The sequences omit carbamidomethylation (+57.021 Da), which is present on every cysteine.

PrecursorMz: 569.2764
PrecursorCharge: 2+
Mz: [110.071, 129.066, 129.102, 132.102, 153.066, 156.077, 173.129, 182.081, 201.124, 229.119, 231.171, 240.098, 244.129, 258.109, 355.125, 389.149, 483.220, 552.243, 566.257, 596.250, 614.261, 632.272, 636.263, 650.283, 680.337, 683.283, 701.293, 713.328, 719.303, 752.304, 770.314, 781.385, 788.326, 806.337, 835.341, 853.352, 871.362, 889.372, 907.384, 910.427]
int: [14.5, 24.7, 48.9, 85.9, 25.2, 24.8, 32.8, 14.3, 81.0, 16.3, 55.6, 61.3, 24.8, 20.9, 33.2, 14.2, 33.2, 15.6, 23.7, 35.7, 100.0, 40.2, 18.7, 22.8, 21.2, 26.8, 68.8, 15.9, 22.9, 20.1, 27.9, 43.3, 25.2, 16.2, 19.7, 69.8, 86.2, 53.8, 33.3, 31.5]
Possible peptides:
#1 EQDKMSSTVL (confident)
Mods: none; Chemical formula: C46H80N12O19S; Theoretical neutral mass: 1136.5383 Da; Bonds covered: 6 of 9; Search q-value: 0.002; Protein's organism: Caenorhabditis elegans; Observed mass: 1136.538 Da; Order not fixed by the main ion series: E1-Q2, D3-M5
Labelled peaks:
- y1, 132.102
- internal TV-CO, 173.129
- internal TV, 201.124
- y2, 231.171
- b2-H2O, 240.098
- internal DK, 244.129
- b2, 258.109
- b3-H2O, 355.125
- b4-H2O, 483.220
- b5-H2O, 614.261
- b5, 632.272
- b6-H2O, 701.293
- b6, 719.303
- b7-H2O, 788.326
- b7, 806.337
- b8-H2O, 889.372
- b8, 907.384

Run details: The sample analysed here came from Caenorhabditis elegans. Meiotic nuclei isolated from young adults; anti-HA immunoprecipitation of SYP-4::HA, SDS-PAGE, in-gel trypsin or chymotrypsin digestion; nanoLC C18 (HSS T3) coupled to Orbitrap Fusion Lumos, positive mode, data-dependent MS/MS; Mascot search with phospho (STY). Sample details: strain: syp-4::ha(ie29); gfp::cosa-1(meIs8); genotype: HA-tagged SYP-4, GFP-tagged COSA-1; material: meiotic nuclei from germline; time: young adult (48 hours after L1); medium: peptone-enriched nematode growth medium with E. coli OP50; treatment: bait: anti-HA antibody (SYP-4::HA); extract: anti-HA immunoprecipitation, in-gel digestion. Digestion: chymotrypsin.